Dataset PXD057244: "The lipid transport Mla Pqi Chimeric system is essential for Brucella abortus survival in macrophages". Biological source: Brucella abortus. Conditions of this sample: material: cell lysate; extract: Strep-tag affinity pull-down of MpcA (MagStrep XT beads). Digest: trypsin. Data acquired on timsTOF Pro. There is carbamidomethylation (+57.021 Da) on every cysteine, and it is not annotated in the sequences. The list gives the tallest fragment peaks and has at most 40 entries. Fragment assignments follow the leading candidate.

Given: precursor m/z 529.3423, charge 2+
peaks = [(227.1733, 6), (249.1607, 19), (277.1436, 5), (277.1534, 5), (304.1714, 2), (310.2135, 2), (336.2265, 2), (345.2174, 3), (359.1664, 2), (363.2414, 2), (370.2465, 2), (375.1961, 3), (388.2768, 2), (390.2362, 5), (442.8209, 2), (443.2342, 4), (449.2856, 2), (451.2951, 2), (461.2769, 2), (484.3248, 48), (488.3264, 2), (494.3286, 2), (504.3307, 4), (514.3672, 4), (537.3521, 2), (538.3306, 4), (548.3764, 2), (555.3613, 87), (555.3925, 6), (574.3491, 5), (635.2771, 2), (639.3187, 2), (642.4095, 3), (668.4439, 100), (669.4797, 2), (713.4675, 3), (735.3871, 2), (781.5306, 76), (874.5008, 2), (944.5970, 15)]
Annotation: y(4) 484.3248, y(5) +A 555.3613, y(6) +L 668.4439, y(7) +I 781.5306, y(8) +Y 944.5970, b(2) +LY 277.1534, b(3) +I 390.2362, b(5) +LA 574.3491, y(3)-NH3 370.2465, y(5)-NH3 538.3306, a(2) 249.1607, int(IL) 227.1733, int(PIV) 310.2135, int(YILA) 461.2769
ID: LYILAPIVR (confidence 99%)
Modified residues: none
Monoisotopic mass: 1056.6696 Da
Precursor error: +0.5 ppm
Bond coverage: 5 of 8
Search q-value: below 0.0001
Source protein: UvrABC system protein A (uvrA, P0C0Z2)
Protein positions: 151-159